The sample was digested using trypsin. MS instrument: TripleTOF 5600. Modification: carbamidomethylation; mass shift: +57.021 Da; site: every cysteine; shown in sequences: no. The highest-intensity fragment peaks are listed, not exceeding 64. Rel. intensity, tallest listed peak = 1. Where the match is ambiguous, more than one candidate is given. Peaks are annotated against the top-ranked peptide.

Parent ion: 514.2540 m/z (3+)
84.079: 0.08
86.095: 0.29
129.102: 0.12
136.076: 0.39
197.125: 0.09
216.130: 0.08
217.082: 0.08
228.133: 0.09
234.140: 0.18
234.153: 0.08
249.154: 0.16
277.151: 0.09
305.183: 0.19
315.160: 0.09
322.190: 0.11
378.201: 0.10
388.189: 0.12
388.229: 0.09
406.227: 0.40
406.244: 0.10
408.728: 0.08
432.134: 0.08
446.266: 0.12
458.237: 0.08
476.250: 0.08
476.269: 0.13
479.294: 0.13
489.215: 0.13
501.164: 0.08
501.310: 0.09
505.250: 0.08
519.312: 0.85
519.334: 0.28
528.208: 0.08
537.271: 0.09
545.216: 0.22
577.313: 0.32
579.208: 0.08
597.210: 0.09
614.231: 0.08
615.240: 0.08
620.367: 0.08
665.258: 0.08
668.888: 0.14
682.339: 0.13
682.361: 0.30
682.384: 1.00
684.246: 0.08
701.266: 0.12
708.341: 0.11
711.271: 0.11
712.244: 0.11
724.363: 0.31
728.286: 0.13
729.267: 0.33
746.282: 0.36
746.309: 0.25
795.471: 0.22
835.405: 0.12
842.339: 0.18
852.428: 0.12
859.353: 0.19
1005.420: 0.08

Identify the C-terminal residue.
Residue: lysine (K).

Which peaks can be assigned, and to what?
84.079,imm. K-NH3
86.095,imm. L/I
129.102,y1-H2O
136.076,imm. Y
216.130,y2-H2O
228.133,b2
277.151,internal LY
305.183,y3
378.201,internal YLT
406.227,y4
432.134,internal NSDD
501.310,y5-H2O
519.312,y5
545.216,b5
614.231,b6-H2O
682.384,y6
728.286,b7-H2O
729.267,b7-NH3
746.282,b7
795.471,y7
842.339,b8-NH3
1005.420,b9-NH3

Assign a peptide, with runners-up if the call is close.
INSDDSNLYLTASK
Chance of being right: 99%

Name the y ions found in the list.
y3, y4, y5, y6 and y7.

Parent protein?
Ras-related protein Rab-34 (RAB34, Q9BZG1), residues 239 to 252.